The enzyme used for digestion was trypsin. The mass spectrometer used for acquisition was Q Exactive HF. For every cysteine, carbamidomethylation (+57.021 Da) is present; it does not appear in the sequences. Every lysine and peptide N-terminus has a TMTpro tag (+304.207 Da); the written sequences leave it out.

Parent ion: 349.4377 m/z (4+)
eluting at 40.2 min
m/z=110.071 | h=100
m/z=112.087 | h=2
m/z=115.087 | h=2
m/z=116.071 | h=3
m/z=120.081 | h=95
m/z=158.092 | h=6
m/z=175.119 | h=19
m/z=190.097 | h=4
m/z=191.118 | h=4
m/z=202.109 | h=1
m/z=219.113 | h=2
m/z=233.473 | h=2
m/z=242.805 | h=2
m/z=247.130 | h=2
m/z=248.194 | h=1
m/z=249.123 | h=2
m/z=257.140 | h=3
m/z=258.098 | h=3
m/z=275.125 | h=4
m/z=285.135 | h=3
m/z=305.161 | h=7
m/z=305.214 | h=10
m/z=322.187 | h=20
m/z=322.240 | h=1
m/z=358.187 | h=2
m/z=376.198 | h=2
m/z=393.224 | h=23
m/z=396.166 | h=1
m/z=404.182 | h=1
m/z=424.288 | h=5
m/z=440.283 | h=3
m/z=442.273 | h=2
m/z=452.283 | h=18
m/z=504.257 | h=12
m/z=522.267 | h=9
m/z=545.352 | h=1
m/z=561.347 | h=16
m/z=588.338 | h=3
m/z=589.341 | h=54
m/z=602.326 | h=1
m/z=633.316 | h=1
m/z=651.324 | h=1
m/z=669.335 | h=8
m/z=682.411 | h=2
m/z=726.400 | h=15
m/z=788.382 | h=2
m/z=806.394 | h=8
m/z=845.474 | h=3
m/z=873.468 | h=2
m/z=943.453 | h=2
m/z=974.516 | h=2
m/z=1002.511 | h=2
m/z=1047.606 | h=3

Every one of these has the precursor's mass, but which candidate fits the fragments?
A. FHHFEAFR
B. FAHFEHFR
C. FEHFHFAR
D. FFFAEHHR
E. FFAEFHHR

Final answer: A, FHHFEAFR.

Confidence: confident, 99%
Peaks accounted for: 110.07 -> immonium H, 112.09 -> immonium R-NH3, 120.08 -> immonium F, 158.09 -> y1-NH3, 175.12 -> y1, 191.12 -> int AF-CO, 219.11 -> int AF, 242.81 -> b3^3, 247.13 -> int HH-CO, 257.14 -> int HF-CO, 275.13 -> int HH, 285.14 -> int HF, 305.16 -> y2-NH3, 305.21 -> tag ion, 322.19 -> y2, 376.20 -> y3-NH3, 393.22 -> y3, 424.29 -> a1, 452.28 -> b1, 504.26 -> y4-H2O, 522.27 -> y4, 561.35 -> a2, 589.34 -> b2, 651.32 -> y5-H2O, 669.34 -> y5, 726.40 -> b3, 788.38 -> y6-H2O, 806.39 -> y6, 845.47 -> a4, 873.47 -> b4, 943.45 -> y7, 974.52 -> a5, 1002.51 -> b5